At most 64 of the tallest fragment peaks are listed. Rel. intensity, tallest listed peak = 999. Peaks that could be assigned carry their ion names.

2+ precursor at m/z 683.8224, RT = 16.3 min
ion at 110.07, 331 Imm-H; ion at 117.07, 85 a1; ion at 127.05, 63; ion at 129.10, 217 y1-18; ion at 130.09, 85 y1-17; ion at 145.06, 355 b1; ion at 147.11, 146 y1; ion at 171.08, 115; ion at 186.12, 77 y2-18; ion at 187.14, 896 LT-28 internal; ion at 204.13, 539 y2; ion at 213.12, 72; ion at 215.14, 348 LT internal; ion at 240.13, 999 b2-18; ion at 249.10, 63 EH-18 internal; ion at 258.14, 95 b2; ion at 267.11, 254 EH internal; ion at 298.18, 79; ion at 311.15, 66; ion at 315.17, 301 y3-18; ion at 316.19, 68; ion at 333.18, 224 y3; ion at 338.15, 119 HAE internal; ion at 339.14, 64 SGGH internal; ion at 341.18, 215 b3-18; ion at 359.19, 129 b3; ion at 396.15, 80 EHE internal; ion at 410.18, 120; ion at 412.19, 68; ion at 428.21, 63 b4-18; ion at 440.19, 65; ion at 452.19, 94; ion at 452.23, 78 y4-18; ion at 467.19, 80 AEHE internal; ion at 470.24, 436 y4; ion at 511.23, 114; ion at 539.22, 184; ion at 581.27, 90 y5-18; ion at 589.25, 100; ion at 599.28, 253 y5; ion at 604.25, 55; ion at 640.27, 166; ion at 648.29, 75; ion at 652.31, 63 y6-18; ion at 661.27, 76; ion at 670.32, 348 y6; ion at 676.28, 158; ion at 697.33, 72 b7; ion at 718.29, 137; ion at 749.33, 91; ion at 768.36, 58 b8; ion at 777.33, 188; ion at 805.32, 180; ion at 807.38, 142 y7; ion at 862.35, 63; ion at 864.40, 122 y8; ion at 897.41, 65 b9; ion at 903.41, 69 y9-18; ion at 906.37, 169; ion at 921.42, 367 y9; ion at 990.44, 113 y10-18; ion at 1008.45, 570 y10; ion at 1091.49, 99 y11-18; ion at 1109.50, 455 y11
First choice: (carb)-TLTSGGHAEHEGK
How sure: secure, 99%
Modified residues: carbamylation on the N-terminus
Elemental formula: C55H87N19O22
Bonds covered: 12 of 12
Taxon: Homo sapiens
Order not fixed by the main ion series: none

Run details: Sample source (organism): Homo sapiens. Proteins were digested with trypsin. The data were collected using HCD fragmentation.